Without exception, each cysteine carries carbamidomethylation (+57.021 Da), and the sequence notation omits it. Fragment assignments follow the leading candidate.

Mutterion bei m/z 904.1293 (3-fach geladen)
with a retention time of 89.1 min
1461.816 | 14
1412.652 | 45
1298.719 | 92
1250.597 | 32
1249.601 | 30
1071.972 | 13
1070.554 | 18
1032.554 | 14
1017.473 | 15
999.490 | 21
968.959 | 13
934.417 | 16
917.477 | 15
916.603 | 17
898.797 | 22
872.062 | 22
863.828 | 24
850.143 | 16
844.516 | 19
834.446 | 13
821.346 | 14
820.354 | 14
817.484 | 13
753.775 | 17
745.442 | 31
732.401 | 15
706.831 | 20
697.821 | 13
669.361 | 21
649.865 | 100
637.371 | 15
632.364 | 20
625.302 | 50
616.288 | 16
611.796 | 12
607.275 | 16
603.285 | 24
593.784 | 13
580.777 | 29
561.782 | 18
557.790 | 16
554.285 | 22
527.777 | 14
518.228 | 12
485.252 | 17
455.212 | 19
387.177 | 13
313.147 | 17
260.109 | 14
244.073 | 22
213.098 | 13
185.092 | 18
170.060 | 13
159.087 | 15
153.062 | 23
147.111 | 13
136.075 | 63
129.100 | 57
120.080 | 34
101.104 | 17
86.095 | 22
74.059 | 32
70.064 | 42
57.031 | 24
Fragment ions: 70.064 is imm P, 74.059 is y1++, 86.095 is imm L/I, 120.080 is imm F, 136.075 is imm Y, 147.111 is y1, 185.092 is internal PS, 455.212 is internal PDEI, 554.285 is internal PDEIV, 580.777 is b11-H2O++, 616.288 is b12-H2O++, 625.302 is b12++, 632.364 is y6, 649.865 is y12++, 669.361 is b7, 697.821 is b13-H2O++, 706.831 is b13++, 745.442 is y7, 844.516 is y8, 917.477 is b9, 1249.601 is b12, 1250.597 is b12 iso1, 1298.719 is y12, 1412.652 is b13
Proposed peptide: KGGPSLEFTCTAYPDEIVIDSLAVK
Estimated probability: 0.90
Formula: C121H192N28O40S
Share of listed intensity explained: 53%
Bonds covered: 8 of 24
Protein: Mitochondrial glycoprotein (L484_009891, W9S1Z5)
Location: 166-190
Precursor neutral mass: 2709.366 Da
Residues the ladder does not order: K1-E7, F8-T9, C10-A12, P14-I17, D20-V24

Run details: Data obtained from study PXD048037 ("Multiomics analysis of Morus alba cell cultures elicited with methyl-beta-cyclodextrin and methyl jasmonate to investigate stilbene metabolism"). The sample was obtained from Morus alba. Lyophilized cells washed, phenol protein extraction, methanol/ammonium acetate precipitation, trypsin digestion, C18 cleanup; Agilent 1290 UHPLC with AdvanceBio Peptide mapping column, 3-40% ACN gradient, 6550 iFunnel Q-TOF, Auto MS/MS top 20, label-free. Sample details: material: suspension culture cells; extract: total protein, phenol extraction, tryptic digest; time: 24 h. Protease used: trypsin. The fragmentation method was CID, and the measurements were made on 6550 iFunnel Q-TOF LC/MS.